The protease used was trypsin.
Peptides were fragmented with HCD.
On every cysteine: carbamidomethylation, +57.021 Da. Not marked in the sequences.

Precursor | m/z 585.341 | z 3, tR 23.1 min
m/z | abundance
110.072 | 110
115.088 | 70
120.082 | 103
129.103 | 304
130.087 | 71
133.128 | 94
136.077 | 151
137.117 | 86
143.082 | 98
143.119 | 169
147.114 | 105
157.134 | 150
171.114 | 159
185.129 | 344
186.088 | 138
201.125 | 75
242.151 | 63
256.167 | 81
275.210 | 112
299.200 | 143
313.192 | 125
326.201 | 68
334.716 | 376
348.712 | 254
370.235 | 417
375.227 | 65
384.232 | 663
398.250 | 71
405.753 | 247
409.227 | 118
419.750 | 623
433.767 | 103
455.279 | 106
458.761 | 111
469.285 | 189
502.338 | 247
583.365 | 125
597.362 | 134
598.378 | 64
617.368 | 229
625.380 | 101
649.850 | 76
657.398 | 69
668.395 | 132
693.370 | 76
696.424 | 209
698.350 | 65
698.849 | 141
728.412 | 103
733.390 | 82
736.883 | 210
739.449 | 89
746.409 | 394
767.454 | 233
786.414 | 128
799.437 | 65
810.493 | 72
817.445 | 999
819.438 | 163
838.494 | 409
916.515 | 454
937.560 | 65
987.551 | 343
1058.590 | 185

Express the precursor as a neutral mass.
The calculation (m/z − 1.00728) × 3 returns 1753.001 Da.

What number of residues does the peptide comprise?
Residues: 18.

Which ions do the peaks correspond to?
- y1 +K, 147.114
- y2 +K, 275.210
- y5 +GGL, 502.338
- y6 +D, 617.368
- y7 +E, 746.409
- y8 +A, 817.445
- y8++, 409.227
- y9 +V, 916.515
- y9++, 458.761
- y10 +A, 987.551
- y11 +A, 1058.590
- b4, 469.285
- b6 +GV, 625.380
- b6++, 313.192
- b7 +A, 696.424
- b7++, 348.712
- b8 +A, 767.454
- b8++, 384.232
- b9 +A, 838.494
- b9++, 419.750
- b10 +V, 937.560
- y1-H2O, 129.103
- y1-NH3, 130.087
- b8-H2O++, 375.227
- a9, 810.493
- int AA-CO, 115.088
- int AA, 143.082
- int VA-CO, 143.119
- int VA, 171.114
- int VAA, 242.151

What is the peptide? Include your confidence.
RKSPGVAAAVAEDGGLKK
Reliability: almost certain